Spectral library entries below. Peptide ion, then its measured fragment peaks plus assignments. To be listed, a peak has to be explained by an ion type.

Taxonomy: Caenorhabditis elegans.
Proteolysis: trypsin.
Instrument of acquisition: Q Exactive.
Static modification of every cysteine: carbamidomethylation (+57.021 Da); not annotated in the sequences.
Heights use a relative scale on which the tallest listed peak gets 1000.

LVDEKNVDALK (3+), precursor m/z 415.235
86.097 ... 1000 imm. L/I
102.055 ... 101 imm. E
129.102 ... 601 y1-H2O
147.113 ... 329 y1
185.165 ... 359 a2
213.160 ... 35 b2
260.197 ... 88 y2
331.233 ... 49 y3
449.754 ... 107 y8-H2O^2
458.756 ... 78 y8^2
516.268 ... 169 y9^2
565.803 ... 106 y10^2
567.316 ... 187 b5-H2O
659.371 ... 140 y6
682.337 ... 192 b6-NH3
Estimated probability: 0.99

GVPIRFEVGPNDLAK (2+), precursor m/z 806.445
129.102 ... 885 a2
147.113 ... 637 y1
218.150 ... 688 y2
327.129 ... 128 internal-PND
331.232 ... 435 y3
367.241 ... 91 b4
384.152 ... 130 internal-GPND
714.376 ... 198 y7
719.886 ... 144 y13-NH3^2
728.404 ... 1000 y13^2
797.932 ... 390 parent-NH3^2
799.444 ... 463 b7
898.512 ... 508 b8
955.540 ... 145 b9
1281.646 ... 863 b12
1394.767 ... 193 b13
1465.788 ... 356 b14
Estimated probability: 0.99

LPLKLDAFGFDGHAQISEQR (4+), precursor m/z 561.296
175.119 ... 192 y1
183.149 ... 328 a2
195.087 ... 96 internal-GH
211.144 ... 234 b2
242.186 ... 119 internal-LK
303.177 ... 425 y2
310.113 ... 45 internal-DGH
339.239 ... 103 internal-PLK
391.160 ... 42 internal-DAFG
452.323 ... 104 b4
484.748 ... 148 y8^2
513.259 ... 282 y9^2
519.251 ... 490 y4
533.026 ... 41 y19^4
570.775 ... 340 y10^2
632.336 ... 389 y5
638.389 ... 162 internal-PLKLDA
644.303 ... 214 y11^2
672.817 ... 1000 y12^2
746.347 ... 211 y13^2
760.394 ... 455 y6
831.430 ... 655 y7
839.384 ... 313 y15^2
895.925 ... 293 y16^2
951.461 ... 50 y8-NH3
955.570 ... 41 b9
1025.514 ... 169 y9
1140.527 ... 50 y10
Estimated probability: 0.99

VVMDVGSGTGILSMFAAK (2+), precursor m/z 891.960
129.102 ... 81 y1-H2O
147.113 ... 82 y1
171.149 ... 475 a2
199.144 ... 703 b2
216.098 ... 124 internal-GTG
247.075 ... 215 internal-MD
289.187 ... 122 y3
330.184 ... 72 b3
346.143 ... 377 internal-VMD
417.216 ... 121 a4
436.255 ... 225 y4
445.211 ... 645 b4
516.282 ... 107 a5
544.278 ... 68 b5
567.296 ... 111 y5
654.327 ... 261 y6
669.857 ... 27 y14^2
767.410 ... 320 y7
937.516 ... 232 y9
1038.566 ... 174 y10
1095.587 ... 374 y11
1164.612 ... 23 y12-H2O
1182.618 ... 311 y12
1221.617 ... 112 y13-H2O
1239.639 ... 1000 y13
1320.705 ... 21 y14-H2O
1338.706 ... 232 y14
1453.730 ... 189 y15
1584.778 ... 121 y16
Estimated probability: 0.99